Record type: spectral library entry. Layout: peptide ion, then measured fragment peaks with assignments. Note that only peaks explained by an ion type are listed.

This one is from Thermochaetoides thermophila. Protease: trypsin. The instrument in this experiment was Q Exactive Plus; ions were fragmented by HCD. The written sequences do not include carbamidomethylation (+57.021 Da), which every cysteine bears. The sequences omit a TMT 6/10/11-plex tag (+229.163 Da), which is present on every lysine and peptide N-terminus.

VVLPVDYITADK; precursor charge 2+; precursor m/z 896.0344
136.075	13	immonium Y
230.170	52	cleaved tag
301.243	23	a1
312.154	8	internal PVD
329.237	55	b1
376.275	59	y1
400.311	9	a2
428.306	90	b2
475.218	6	internal PVDY
491.301	13	y2
513.395	10	a3
541.390	100	b3
562.339	15	y3
588.301	5	internal PVDYI
663.386	32	y4
737.511	6	b5
776.470	12	y5
852.538	29	b6
887.032	5	precursor-H2O(2+)
939.535	31	y6
1015.600	9	b7
1128.684	7	b8
1153.629	5	y8
1229.731	3	b9
1250.681	87	y9
1363.765	16	y10
1415.797	9	b11
1462.834	14	y11
Confidence: almost certain

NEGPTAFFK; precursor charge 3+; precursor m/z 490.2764
120.080	75	immonium F
171.112	4	internal PT-CO
181.097	6	internal PT-H2O
191.118	5	internal AF-CO
199.107	2	internal PT
219.112	2	internal AF
230.170	16	cleaved tag
262.175	2	y2(2+)
344.212	8	b1
376.275	72	y1
445.261	3	a2
473.254	21	b2
512.265	6	b3-H2O
523.343	100	y2
530.276	67	b3
627.331	2	b4
670.411	44	y3
700.381	10	a5
710.366	35	b5-H2O
728.377	31	b5
741.448	12	y4
771.418	14	a6
781.403	9	b6-H2O
799.413	38	b6
842.498	4	y5
918.482	3	a7
946.481	7	b7
Confidence: almost certain